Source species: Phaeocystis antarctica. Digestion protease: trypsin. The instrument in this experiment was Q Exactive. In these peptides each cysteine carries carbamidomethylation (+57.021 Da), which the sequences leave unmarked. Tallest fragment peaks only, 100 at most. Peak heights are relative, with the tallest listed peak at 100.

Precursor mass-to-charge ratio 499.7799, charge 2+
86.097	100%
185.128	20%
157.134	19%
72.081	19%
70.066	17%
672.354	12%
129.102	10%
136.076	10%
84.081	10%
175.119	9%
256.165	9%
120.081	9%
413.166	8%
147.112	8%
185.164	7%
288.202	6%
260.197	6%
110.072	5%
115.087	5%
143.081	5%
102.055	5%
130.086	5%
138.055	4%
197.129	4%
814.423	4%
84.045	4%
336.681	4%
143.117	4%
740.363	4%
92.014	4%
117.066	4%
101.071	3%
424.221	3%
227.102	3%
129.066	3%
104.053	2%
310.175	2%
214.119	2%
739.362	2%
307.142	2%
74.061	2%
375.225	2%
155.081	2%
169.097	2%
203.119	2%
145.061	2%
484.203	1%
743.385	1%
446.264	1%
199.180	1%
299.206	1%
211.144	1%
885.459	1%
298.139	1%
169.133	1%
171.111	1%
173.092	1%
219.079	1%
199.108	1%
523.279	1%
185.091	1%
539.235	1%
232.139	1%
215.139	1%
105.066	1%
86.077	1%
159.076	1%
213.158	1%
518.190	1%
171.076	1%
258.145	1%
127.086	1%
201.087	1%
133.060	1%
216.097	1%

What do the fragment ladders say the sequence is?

The neutral mass of the precursor (m/z 499.7799, 2+) is 997.545 Da.

The y ladder begins at 19.018 (water plus a proton) and is read from the C-terminus:
y1 147.112: +128.094 = K
y2 260.197: +113.085 = L/I
y3 375.225: +115.028 = D
y4 446.264: +71.039 = A
y6 672.354: +226.090 = perhaps E + P (order unknown)
y7 743.385: +71.031 = A
y8 814.423: +71.038 = A
y9 885.459: +71.036 = A
End of the y ladder to MH+: 113.09 = L/I

b series (read from the N-terminus; start 1.007, a proton):
b2 185.128: +184.121 = perhaps A + L/I (order unknown)
b3 256.165: +71.037 = A
b ion 739.362: +483.197 = unidentified residues
Whole peptide (MH+, less water) minus the last b ion: 241.18 = perhaps K + L/I (order unknown)

Partial sequence: LAAA[226.090 Da]ADLK. I and L are not distinguished.

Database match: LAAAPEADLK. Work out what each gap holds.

PE accounts for the 226.090 gap (calc. 226.095).
Total: 997.544 Da calculated, 997.545 Da from the precursor.

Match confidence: firm
Matched peaks:
| m/z | ion |
|---|---|
| 70.07 | imm P |
| 84.05 | imm E-H2O |
| 84.08 | imm K-NH3 |
| 86.10 | imm L/I |
| 102.06 | imm E |
| 115.09 | AA-CO internal |
| 129.10 | y1-H2O |
| 130.09 | y1-NH3 |
| 143.08 | AA internal |
| 147.11 | y1 |
| 157.13 | a2 |
| 169.10 | AP internal |
| 173.09 | EA-CO internal |
| 185.13 | b2 |
| 199.11 | PE-CO internal |
| 201.09 | EA internal |
| 214.12 | AAA internal |
| 227.10 | PE internal |
| 256.17 | b3 |
| 260.20 | y2 |
| 298.14 | APE internal |
| 336.68 | y6++ |
| 375.23 | y3 |
| 413.17 | PEAD internal |
| 446.26 | y4 |
| 672.35 | y6 |
| 739.36 | b8 |
| 743.39 | y7 |
| 814.42 | y8 |
| 885.46 | y9 |